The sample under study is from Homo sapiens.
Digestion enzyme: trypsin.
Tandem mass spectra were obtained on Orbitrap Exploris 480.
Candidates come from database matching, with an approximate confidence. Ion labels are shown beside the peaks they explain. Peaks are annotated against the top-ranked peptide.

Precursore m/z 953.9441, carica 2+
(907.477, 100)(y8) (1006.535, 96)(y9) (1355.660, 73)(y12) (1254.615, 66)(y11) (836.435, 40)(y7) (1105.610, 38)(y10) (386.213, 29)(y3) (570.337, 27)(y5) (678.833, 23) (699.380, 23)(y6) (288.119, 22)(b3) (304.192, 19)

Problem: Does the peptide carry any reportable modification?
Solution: Yes. What should be reported: methylthio (MMTS) blocking on C7.

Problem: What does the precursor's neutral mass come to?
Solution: A neutral mass of 1905.874 Da follows from (m/z − 1.00728) × 2.

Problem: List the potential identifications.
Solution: TGETYTC[Methylthio]VVAHEALPNR (confidence 99%)